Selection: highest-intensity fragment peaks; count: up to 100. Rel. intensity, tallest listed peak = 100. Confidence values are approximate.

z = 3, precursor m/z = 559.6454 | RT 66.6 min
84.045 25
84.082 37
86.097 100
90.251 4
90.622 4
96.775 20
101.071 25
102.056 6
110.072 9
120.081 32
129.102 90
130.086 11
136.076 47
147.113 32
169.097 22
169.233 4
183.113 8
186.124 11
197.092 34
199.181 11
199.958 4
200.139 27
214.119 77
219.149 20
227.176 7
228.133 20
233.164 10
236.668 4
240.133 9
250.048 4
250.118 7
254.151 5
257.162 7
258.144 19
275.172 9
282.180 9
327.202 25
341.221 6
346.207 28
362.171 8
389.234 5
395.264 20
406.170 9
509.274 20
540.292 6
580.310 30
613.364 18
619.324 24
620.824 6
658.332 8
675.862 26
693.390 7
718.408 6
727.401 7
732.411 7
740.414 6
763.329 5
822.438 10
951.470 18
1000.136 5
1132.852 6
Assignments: 147.113 y1+, 275.172 y2+, 346.207 y3+, 509.274 y4+, 580.310 y5+, 693.390 y6+, 822.438 y7+, 951.470 y8+, 540.292 y9++, 619.324 y11++, 675.862 y12++, 732.411 y13++, 214.119 b2+, 327.202 b3+, 129.102 y1-H2O+, 130.086 y1-NH3+, 257.162 y2-H2O+, 258.144 y2-NH3+, 197.092 b2-NH3+, 186.124 a2+, 199.181 int. LL-CO, 200.139 int. AK, 227.176 int. LL, 228.133 int. NL, 341.221 int. NLL, 84.045 E-H2O immonium, 84.082 K-NH3 immonium, 86.097 L/I immonium, 101.071 Q immonium, 102.056 E immonium, 136.076 Y immonium
Candidate peptides: {"VNLLSAKEEIAYAQK": "very strong, 99%"}
Formula: C75H125N19O24
Calculated mass: 1675.9145 Da
Mass error: -0.1 ppm
Neutral mass: 1675.914 Da
Residues whose order the peaks leave open: V1-N2, S5-A6

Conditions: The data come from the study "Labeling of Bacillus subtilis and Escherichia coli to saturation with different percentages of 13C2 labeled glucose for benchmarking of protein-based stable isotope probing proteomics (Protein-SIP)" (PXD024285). Species in the dataset: Escherichia coli and Bacillus subtilis subsp. subtilis 6051-HGW. Sample conditions: strain: ATCC 6051; material: cells; medium: Bacillus minimal medium with glucose; treatment: glucose-2-13C labeling; dose: 0% 13C2 glucose (natural abundance). Enzymatic digestion was performed using trypsin. Tandem mass spectra were obtained on Q Exactive Plus by means of HCD fragmentation.